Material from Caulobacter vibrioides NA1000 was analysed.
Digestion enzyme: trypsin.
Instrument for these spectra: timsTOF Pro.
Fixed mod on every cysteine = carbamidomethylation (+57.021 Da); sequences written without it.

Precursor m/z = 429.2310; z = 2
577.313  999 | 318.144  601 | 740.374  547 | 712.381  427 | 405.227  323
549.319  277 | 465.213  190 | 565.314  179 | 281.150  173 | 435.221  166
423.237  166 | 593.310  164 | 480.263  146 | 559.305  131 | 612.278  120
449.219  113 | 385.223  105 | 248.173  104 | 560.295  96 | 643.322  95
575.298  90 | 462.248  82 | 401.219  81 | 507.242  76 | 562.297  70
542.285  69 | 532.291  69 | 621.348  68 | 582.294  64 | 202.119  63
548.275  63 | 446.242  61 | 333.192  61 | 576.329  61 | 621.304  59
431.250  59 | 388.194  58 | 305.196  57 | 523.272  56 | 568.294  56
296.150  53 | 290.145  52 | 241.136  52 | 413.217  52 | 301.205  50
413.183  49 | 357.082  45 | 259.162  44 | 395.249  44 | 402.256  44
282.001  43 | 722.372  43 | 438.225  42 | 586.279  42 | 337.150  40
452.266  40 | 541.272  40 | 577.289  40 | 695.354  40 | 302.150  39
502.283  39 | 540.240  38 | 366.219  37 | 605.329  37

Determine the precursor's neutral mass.
Taking the proton mass 1.00728 off the m/z and then multiplying by 2 gives 856.447 Da.

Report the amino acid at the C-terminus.
V, that is, valine.

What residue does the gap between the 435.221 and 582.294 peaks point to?
A residue mass of 147.068, that of phenylalanine (F), matches the observed gap of 147.073.

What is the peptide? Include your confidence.
KFFPGYV
Certainty: 85%
Could also be: -

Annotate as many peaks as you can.
| m/z | ion |
|---|---|
| 248.173 | a_2 |
| 281.150 | y_2 |
| 302.150 | FPG internal |
| 318.144 | PGY internal |
| 395.249 | a_3 |
| 405.227 | b_3-18 |
| 423.237 | b_3 |
| 435.221 | y_4 |
| 449.219 | FFPG internal |
| 465.213 | FPGY internal |
| 502.283 | b_4-18 |
| 549.319 | a_5 |
| 559.305 | b_5-18 |
| 577.313 | b_5 |
| 582.294 | y_5 |
| 712.381 | a_6 |
| 722.372 | b_6-18 |
| 740.374 | b_6 |

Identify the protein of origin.
Transcription termination/antitermination protein NusG (nusG, A0A0H3CCY8), residues 67 to 73.

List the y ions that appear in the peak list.
y2, y4 and y5.